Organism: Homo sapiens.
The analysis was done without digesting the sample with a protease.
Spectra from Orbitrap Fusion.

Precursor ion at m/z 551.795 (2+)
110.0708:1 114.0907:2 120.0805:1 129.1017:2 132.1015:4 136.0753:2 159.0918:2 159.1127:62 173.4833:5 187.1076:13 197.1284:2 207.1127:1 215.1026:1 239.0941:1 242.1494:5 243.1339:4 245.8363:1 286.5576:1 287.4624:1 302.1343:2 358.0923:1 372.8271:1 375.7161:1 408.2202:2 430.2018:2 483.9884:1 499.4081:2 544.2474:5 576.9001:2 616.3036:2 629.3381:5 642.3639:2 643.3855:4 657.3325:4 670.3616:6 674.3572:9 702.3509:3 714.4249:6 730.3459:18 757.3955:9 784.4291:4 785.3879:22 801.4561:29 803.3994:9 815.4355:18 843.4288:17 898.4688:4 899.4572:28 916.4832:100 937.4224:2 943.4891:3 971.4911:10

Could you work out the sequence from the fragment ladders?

Given a precursor m/z of 551.795 and a charge of 2+, the neutral mass equals 1101.575 Da.

y ladder from the C-terminus, baseline water + proton = 19.018:
y1 132.1015: +113.0837 = L/I
y? 643.3855: +511.2840 = a stretch that the mass alone does not identify
y? 714.4249: +71.0394 = A
y? 801.4561: +87.0312 = S
y? 916.4832: +115.0271 = D
Last y -> MH+ (whole peptide): 186.10 = a gap that fits S + V (order open)

The b ladder begins at 1.007 (a proton) and is read from the N-terminus:
b2 187.1076: +186.1003 = a gap that fits S + V (order open)
b3 302.1343: +115.0267 = D
b? 616.3036: +314.1693 = a gap that fits K + W (order open)
b? 730.3459: +114.0423 = N
b? 843.4288: +113.0829 = L/I
b? 971.4911: +128.0623 = Q
Interval from the last b ion to the full peptide (MH+ less H2O): 113.08 = L/I

b 616.3036 plus y 643.3855 differs from the neutral mass plus two protons by 156.10 = R

Reading, N- to C-terminus: <186.1003>DSARNLQL (unresolved stretches are given as masses). I and L are not distinguished.

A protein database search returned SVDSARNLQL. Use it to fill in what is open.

186.1003 Da is SV, whose residues add up to 186.100.
Total: 1101.578 Da calculated, 1101.575 Da from the precursor.

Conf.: 99%
Peak identities:
114.0907  y1-18
132.1015  y1
159.1127  a2
187.1076  b2
215.1026  int VD
242.1494  y2-18
243.1339  y2-17
302.1343  b3
430.2018  int DSAR
616.3036  b6
643.3855  y5
702.3509  a7
714.4249  y6
730.3459  b7
784.4291  y7-17
801.4561  y7
815.4355  a8
843.4288  b8
898.4688  y8-18
899.4572  y8-17
916.4832  y8
943.4891  a9
971.4911  b9